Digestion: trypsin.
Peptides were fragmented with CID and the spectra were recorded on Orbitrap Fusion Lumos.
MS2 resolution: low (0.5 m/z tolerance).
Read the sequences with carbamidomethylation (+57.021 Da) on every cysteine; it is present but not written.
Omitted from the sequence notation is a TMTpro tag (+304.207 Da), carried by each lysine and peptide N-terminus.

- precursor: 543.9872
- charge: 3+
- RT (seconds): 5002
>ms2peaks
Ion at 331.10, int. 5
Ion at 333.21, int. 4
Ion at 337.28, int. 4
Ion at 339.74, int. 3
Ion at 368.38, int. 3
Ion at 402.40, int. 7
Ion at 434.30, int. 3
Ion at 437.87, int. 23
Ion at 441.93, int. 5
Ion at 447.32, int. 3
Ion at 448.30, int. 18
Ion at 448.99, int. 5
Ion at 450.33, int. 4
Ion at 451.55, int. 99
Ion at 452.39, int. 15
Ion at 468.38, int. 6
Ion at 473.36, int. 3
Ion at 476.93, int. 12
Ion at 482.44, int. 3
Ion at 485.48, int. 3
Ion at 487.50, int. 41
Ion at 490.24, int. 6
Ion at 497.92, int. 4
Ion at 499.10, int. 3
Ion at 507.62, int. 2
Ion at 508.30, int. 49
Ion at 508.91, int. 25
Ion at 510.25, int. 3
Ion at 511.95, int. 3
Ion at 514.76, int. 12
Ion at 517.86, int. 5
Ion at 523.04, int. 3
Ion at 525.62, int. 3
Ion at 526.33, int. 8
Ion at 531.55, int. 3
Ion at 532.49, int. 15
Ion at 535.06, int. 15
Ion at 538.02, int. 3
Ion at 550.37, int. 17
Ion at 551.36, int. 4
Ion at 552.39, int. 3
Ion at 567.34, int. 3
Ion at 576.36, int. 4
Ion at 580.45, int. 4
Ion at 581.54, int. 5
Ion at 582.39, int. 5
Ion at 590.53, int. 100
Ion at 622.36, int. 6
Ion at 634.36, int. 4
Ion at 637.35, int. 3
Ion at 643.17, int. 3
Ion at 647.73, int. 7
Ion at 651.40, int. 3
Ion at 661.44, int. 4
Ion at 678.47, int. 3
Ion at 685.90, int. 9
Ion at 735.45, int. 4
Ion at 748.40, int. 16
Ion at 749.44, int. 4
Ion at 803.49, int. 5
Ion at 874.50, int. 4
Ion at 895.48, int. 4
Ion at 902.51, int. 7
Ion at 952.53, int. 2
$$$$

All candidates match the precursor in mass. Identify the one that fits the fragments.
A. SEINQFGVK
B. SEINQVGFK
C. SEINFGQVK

C, sequence SEINFGQVK. b and y ions that find a matching peak: 6 for A, 5 for B and 12 for C.

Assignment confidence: 99%
Fragment annotation: 451.55 = y1, 550.37 = y2, 678.47 = y3, 735.45 = y4, 634.36 = b3, 748.40 = b4, 895.48 = b5, 448.30 = b5++, 952.53 = b6, 476.93 = b6++, 590.53 = b8++, 452.39 = y1 13C, 551.36 = y2 13C, 749.44 = b4 13C